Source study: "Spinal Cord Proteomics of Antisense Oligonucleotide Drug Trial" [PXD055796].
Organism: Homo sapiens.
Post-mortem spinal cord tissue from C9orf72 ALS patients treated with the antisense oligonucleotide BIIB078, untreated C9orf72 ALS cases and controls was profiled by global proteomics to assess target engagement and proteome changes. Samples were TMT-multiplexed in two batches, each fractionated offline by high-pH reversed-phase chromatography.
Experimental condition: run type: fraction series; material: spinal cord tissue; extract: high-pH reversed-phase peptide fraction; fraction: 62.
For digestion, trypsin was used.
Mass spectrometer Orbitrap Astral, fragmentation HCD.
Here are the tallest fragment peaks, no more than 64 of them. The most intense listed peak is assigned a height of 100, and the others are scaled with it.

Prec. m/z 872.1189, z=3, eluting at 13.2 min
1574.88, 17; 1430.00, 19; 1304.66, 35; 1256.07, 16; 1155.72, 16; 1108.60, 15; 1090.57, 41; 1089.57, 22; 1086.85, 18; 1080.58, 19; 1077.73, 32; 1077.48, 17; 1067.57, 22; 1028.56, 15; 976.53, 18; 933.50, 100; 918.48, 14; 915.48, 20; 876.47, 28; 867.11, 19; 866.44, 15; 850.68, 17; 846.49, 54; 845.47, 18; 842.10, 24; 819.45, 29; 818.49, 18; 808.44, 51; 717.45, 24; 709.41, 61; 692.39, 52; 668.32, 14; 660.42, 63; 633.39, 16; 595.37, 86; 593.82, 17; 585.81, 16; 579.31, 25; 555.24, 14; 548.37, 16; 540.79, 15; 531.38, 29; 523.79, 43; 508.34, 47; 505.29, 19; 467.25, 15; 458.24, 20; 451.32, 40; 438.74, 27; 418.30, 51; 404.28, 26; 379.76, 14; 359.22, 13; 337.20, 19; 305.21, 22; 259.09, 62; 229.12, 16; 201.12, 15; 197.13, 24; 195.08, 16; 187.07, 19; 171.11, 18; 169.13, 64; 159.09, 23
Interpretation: (+304.21)-VAGTGEGGLEEMVEELNSGK(+304.21) (confidence 0.99)
Elemental formula: C98[13C]14H186N24[15N]4O40S | Explained intensity: 35% | Bonds covered: 11 of 19 | Protein match: Drebrin-like protein (DBNL, Q9UJU6) | Organism: Homo sapiens | Stretches of unproven order: A2-T4, G5-E6, L9-E11, M12-V13, E14-L16
Annotation: b8 = 933.50 | y3 = 595.37 | y4 = 709.41 | y4-NH3 = 692.39 | y2 = 508.34 | y1 = 451.32 | b11 = 1304.66 | b6 = 819.45 | b7 = 876.47 | b1 = 404.28 | cleaved tag = 305.21 | b8-H2O = 915.48 | y7 = 1080.58 | b4 = 633.39 | y7^2 = 540.79 | b9-H2O = 1028.56 | parent-NH3^3 = 866.44